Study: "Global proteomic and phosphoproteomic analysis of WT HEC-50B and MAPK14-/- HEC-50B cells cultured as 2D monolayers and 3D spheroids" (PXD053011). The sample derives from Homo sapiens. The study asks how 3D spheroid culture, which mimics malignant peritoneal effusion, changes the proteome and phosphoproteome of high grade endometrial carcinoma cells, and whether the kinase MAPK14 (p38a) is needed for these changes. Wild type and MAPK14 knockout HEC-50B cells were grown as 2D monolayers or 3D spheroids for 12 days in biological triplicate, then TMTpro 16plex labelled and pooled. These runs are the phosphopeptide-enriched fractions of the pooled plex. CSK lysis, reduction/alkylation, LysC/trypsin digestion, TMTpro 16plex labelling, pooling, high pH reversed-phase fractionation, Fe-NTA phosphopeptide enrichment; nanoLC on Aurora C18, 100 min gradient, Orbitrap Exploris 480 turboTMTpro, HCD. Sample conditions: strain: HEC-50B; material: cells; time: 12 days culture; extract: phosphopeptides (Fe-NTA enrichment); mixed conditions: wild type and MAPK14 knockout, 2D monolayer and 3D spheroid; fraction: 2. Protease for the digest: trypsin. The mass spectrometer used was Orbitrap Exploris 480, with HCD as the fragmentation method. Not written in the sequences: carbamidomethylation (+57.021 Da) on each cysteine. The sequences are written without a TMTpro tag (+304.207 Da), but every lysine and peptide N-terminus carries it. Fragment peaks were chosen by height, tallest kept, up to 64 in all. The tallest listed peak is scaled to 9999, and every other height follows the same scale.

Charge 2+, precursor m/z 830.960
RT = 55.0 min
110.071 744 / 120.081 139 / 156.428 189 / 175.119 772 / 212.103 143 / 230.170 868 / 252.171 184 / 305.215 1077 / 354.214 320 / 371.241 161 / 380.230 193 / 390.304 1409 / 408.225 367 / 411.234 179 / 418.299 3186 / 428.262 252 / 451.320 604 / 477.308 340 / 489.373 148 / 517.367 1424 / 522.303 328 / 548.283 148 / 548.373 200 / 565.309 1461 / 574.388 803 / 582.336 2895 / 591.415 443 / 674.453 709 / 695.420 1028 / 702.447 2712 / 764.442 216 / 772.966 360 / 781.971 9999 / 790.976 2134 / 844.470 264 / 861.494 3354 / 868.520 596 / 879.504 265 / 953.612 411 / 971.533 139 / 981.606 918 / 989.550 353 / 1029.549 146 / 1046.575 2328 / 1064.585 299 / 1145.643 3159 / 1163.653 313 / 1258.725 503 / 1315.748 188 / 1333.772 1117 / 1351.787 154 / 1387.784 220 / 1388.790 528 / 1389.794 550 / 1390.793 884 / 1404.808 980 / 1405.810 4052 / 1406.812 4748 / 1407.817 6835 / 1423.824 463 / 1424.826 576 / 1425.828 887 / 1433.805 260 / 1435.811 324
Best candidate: IVGQPS(+79.97)IPGGPVR, very high, 99%
Modified residues: phosphorylation on S6
Intensity explained: 56%
Backbone bonds with an ion: 9 of 12
Source protein: Alpha-2-HS-glycoprotein (AHSG, P12763)
Observed mass: 1659.905 Da
Termini: one end was not made by the enzyme
Residues whose order the peaks leave open: P5-S6, P8-G9, P11-V12
Peak annotations: 175.12 y1 | 371.24 y3 | 428.26 y4 | 582.34 y6 | 695.42 y7 | 418.30 b1 | 517.37 b2 | 574.39 b3 | 702.45 b4 | 354.21 y3-NH3 | 411.23 y4-NH3 | 565.31 y6-NH3 | 764.44 y8-H3PO4 | 861.49 y9-H3PO4 | 989.55 y10-H3PO4 | 1046.58 y11-H3PO4 | 1145.64 y12-H3PO4 | 868.52 b6-H3PO4 | 981.61 b7-H3PO4 | 390.30 a1 | 489.37 a2 | 674.45 a4 | 781.97 precursor-H3PO4++ | 212.10 int(PGG) | 408.23 int(PGGPV) | 305.22 intact tag